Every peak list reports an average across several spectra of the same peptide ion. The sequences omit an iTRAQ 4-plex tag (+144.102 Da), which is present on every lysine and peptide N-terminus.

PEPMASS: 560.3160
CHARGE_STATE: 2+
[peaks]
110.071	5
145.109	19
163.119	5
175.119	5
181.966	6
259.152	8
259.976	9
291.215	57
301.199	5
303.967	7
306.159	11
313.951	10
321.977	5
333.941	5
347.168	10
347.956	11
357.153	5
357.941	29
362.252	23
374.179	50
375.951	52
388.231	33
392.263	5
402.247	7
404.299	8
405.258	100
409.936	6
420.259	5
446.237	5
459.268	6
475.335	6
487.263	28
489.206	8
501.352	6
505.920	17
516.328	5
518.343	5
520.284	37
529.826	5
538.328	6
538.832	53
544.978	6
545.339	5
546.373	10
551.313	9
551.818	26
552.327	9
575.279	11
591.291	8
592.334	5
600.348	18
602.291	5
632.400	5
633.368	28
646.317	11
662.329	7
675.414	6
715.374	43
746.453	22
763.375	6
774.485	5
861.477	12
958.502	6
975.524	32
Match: NDLLDNK 99%
PTMs: only the fixed ones | Chemical formula: C42[13C]6H82N12[15N]2O16 | Matched intensity: 48% | Cleavages seen: 6 of 6 | Order not shown by the fragments: none
Fragment assignments:
145.109 → cleaved tag
259.152 → b(1)
291.215 → y(1)
357.153 → b(2)-NH3
374.179 → b(2)
388.231 → y(2)-NH3
405.258 → y(2)
459.268 → a(3)
487.263 → b(3)
520.284 → y(3)
551.313 → p-H2O++
600.348 → b(4)
633.368 → y(4)
715.374 → b(5)
746.453 → y(5)
861.477 → y(6)

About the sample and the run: Species: Plasmodium falciparum. These are HCD spectra.